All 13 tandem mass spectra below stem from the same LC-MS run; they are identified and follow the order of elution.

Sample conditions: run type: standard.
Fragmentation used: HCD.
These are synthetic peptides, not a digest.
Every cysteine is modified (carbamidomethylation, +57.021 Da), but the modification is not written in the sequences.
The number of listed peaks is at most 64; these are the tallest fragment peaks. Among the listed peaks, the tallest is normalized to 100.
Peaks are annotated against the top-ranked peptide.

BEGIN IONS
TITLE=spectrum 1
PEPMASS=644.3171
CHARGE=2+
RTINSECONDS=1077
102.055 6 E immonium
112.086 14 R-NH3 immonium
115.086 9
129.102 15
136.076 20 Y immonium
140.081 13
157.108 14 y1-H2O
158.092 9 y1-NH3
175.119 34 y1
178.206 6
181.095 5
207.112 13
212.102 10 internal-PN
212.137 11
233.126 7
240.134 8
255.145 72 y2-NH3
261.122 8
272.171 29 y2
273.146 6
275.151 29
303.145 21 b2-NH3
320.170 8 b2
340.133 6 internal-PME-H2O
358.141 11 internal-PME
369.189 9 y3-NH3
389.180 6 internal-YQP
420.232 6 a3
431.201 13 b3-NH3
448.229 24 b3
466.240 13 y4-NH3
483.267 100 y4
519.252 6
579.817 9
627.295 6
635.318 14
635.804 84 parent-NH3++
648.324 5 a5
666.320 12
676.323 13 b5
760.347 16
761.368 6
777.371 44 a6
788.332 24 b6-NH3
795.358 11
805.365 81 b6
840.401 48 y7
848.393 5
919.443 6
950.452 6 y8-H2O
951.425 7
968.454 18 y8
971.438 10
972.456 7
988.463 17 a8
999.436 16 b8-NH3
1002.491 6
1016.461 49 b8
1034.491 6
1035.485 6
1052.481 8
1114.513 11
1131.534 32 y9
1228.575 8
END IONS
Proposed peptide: RYQPMEPNPR (0.99)
PTMs: none
Chemical formula: C55H86N18O16S

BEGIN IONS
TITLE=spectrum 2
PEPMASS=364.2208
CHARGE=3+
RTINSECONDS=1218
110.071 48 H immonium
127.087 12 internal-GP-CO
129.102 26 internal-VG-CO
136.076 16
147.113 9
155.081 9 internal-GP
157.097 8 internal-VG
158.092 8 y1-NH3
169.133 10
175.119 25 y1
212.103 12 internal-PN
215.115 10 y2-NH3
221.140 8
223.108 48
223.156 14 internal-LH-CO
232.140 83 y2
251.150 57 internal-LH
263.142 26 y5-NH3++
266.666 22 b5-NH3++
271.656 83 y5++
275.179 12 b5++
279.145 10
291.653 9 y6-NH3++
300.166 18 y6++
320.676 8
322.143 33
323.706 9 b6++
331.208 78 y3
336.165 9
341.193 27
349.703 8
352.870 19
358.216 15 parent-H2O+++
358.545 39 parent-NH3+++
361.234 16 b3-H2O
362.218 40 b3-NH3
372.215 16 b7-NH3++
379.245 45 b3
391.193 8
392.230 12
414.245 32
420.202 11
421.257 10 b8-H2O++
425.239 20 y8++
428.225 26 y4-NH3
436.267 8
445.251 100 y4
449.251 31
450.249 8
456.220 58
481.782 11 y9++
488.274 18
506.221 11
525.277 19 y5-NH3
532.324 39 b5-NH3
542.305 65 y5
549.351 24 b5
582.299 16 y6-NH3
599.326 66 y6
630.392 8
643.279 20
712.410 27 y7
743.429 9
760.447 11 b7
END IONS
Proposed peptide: KLHLGPNVGR (0.99)
PTMs: none
Chemical formula: C48H83N17O12

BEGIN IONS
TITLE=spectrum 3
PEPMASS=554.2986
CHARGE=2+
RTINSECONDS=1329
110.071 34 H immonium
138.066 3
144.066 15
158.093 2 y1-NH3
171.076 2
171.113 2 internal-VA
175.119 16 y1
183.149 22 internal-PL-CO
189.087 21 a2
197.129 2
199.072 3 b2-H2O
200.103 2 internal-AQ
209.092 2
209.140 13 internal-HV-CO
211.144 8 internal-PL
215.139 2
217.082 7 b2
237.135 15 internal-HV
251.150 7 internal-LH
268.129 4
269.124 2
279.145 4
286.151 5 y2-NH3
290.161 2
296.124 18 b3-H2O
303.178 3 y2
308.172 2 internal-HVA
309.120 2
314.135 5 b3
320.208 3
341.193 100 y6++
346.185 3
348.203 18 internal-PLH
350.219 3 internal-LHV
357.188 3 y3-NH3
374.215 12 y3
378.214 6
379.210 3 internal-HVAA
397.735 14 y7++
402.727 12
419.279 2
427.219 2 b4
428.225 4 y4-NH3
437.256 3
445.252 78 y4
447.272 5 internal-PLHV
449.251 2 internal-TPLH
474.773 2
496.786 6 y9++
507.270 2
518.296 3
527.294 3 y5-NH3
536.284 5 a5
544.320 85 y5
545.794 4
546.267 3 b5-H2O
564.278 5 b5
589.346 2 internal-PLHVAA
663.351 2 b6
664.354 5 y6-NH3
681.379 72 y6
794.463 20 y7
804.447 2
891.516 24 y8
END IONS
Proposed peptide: DTPLHVAAQR (0.99)
PTMs: none
Chemical formula: C47H78N16O15

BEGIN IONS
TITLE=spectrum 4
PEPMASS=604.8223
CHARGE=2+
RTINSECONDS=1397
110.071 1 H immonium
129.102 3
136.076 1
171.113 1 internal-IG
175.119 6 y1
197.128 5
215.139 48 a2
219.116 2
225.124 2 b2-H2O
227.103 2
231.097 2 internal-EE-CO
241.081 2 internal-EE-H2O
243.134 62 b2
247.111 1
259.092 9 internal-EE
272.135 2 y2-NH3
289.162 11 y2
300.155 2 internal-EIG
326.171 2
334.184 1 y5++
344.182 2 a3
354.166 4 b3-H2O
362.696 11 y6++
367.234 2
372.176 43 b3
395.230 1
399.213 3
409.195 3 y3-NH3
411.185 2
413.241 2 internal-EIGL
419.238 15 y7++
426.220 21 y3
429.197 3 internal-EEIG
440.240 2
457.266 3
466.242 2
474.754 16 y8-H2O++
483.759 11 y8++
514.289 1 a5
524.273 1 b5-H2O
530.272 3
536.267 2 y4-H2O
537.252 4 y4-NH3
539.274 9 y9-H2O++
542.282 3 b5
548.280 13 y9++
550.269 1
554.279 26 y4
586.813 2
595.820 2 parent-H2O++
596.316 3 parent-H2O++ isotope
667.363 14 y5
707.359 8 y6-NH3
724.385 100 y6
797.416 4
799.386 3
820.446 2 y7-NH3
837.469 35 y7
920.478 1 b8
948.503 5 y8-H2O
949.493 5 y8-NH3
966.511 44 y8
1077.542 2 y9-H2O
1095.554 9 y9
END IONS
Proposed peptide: LEEIGLQHNR (0.99)
PTMs: none
Chemical formula: C51H85N17O17

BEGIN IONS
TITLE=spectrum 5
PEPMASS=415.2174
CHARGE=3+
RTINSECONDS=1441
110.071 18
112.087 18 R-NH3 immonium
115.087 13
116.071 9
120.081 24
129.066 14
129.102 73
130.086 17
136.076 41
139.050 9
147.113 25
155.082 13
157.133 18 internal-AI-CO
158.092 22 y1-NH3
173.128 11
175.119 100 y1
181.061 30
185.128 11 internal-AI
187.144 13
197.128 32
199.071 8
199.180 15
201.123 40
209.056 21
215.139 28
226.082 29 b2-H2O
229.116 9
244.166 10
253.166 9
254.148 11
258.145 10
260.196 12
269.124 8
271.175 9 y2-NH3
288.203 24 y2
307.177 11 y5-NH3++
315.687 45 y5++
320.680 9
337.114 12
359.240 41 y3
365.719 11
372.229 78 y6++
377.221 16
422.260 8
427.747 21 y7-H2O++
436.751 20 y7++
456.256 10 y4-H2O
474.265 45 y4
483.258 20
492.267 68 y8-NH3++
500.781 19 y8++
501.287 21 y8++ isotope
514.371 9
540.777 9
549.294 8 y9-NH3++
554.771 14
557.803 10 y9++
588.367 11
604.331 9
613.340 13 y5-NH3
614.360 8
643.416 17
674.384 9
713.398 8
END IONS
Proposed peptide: ENQELRDAIR (0.99)
PTMs: none
Chemical formula: C50H86N18O19

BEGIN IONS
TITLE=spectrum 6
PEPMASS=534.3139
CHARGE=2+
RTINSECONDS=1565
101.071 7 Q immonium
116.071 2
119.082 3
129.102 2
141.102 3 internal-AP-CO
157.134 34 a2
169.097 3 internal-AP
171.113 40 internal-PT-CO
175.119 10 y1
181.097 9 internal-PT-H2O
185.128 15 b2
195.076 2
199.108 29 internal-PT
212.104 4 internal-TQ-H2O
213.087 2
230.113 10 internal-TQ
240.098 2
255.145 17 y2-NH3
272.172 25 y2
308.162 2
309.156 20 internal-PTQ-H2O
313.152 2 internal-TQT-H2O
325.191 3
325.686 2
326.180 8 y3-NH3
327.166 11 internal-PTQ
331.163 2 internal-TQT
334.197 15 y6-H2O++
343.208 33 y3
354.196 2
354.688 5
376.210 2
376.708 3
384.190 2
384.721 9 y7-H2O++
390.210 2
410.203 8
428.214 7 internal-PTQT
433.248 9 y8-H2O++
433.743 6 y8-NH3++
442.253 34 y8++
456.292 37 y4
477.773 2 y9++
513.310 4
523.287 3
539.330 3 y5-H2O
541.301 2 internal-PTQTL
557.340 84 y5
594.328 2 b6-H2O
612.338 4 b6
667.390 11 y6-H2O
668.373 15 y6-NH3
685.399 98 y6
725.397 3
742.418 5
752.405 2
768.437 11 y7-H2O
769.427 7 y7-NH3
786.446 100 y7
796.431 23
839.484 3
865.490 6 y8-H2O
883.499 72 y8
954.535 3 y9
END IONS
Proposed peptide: LAPTQTLAPR (0.99)
PTMs: none
Chemical formula: C47H82N14O14

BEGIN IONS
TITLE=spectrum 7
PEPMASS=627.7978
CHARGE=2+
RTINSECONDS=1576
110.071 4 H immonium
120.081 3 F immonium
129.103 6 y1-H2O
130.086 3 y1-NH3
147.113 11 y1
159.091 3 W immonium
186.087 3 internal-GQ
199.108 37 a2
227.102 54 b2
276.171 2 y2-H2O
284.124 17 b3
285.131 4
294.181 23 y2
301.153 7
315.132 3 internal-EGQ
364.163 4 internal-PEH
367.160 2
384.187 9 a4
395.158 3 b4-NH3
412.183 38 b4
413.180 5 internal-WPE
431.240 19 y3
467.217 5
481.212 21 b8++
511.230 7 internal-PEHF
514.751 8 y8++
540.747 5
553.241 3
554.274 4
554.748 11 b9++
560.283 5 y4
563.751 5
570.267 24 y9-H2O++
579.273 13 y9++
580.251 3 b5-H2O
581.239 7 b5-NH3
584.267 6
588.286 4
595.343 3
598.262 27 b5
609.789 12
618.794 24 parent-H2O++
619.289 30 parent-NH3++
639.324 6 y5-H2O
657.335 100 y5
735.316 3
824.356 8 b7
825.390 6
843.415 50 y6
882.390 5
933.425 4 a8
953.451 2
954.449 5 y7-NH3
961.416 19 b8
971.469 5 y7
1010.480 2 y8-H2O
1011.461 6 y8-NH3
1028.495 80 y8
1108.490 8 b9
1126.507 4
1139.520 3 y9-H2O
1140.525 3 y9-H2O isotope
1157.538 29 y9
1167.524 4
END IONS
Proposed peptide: PEGQWPEHFK (0.99)
PTMs: none
Chemical formula: C59H79N15O16

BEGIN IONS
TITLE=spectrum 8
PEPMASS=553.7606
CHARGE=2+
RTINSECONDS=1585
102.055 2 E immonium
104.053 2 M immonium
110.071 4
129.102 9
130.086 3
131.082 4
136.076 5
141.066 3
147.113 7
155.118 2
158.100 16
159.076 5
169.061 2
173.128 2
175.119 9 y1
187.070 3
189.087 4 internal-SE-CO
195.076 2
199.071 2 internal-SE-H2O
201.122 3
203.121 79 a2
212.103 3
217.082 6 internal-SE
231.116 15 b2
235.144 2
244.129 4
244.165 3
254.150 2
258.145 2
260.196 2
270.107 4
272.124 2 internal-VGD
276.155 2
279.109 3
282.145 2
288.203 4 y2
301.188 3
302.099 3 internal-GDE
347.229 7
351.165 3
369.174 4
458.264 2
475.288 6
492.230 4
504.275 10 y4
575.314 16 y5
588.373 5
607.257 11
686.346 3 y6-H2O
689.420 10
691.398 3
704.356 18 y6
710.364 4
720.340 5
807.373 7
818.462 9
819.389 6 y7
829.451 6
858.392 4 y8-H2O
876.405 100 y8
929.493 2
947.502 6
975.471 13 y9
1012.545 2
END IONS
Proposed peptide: MVGDEASELR (0.99)
PTMs: none
Chemical formula: C44H75N13O18S
Likely co-fragmented peptide: ASEETLQSLK (2+, m/z 553.29): y1 147.113, b2 159.076, y2 260.196, y3 347.229, y4 475.288, y5 588.373, y6 689.420, y7 818.462, y8 947.502

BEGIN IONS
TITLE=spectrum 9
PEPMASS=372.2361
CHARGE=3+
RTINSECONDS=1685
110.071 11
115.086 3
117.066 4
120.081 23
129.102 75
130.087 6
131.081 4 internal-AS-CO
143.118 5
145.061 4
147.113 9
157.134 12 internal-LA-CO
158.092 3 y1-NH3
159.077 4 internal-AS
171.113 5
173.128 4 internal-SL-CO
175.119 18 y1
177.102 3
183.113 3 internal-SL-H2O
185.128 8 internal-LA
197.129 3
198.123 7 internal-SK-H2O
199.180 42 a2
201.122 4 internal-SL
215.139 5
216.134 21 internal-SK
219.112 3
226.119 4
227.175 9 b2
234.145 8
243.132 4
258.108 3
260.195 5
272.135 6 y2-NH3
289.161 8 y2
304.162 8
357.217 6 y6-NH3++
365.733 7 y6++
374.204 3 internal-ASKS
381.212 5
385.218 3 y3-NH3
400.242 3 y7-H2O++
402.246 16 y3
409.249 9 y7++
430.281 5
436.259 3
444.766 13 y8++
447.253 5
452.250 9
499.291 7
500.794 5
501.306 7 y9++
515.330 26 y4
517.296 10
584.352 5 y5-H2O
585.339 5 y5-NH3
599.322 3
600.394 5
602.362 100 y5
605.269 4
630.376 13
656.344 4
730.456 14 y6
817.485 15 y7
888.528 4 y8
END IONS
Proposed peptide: LLASKSLLNR (0.99)
PTMs: none
Chemical formula: C49H91N15O14

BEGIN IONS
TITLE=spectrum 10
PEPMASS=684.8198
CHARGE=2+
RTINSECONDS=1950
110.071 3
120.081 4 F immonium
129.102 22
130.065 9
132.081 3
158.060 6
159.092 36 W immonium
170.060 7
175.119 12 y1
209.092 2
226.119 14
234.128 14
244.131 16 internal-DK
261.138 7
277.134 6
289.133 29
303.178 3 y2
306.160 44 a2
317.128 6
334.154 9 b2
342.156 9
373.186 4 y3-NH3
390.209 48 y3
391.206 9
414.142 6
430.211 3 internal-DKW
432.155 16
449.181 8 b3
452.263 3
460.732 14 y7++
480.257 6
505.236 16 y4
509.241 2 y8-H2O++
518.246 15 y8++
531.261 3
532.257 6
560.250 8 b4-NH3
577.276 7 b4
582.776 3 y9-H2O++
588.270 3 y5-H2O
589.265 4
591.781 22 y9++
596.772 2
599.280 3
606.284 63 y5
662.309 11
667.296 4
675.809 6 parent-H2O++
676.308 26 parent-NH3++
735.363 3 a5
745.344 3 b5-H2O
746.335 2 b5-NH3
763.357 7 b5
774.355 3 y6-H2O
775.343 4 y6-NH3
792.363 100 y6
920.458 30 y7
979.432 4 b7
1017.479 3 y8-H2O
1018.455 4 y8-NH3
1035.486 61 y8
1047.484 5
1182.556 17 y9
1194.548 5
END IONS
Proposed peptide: WFDKWTDSQR (0.99)
PTMs: none
Chemical formula: C63H85N17O18

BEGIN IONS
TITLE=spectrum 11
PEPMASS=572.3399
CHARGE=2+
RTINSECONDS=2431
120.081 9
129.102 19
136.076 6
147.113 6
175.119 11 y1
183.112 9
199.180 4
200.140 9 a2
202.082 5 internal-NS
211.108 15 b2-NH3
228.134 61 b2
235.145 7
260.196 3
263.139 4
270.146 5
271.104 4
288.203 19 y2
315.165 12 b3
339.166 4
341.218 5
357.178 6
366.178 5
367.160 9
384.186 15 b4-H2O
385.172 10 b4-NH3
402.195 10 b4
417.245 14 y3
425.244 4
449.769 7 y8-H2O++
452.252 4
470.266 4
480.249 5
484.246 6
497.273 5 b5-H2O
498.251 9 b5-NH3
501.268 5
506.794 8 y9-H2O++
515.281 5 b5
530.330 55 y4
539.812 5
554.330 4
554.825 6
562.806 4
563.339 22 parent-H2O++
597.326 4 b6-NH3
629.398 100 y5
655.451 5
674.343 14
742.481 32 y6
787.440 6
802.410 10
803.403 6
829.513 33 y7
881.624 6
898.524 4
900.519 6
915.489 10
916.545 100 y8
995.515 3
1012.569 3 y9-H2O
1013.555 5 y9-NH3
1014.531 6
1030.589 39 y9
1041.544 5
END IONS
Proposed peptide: INSSLVLEIR (0.99)
PTMs: none
Chemical formula: C50H90N14O16

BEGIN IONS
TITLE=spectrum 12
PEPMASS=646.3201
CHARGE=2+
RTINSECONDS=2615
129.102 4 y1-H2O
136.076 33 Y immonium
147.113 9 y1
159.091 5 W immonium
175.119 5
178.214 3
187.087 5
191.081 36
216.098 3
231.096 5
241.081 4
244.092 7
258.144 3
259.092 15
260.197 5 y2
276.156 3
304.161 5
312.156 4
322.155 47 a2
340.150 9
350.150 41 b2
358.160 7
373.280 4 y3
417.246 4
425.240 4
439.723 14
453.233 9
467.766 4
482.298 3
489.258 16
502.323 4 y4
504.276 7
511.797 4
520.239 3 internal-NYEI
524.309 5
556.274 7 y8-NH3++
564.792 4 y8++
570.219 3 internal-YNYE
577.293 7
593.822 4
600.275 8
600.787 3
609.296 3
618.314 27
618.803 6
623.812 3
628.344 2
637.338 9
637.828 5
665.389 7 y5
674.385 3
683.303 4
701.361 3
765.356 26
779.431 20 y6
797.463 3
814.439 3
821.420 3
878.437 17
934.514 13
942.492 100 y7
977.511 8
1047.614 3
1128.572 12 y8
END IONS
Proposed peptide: YWYNYEILK (0.99)
PTMs: none
Chemical formula: C65H86N12O16

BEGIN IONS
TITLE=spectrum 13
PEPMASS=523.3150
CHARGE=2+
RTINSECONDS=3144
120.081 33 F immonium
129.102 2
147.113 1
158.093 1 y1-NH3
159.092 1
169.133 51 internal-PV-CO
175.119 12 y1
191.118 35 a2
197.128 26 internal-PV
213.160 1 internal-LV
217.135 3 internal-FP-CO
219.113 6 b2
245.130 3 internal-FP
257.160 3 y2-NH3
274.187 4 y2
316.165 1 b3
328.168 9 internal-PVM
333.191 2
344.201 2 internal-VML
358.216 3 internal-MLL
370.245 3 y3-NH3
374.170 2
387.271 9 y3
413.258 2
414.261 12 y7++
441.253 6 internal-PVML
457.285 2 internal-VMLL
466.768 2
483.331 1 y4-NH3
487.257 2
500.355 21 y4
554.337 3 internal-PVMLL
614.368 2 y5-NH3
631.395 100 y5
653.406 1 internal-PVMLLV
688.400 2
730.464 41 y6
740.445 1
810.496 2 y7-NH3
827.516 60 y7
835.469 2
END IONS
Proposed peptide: AFPVMLLVR (0.99)
PTMs: none
Chemical formula: C50H84N12O10S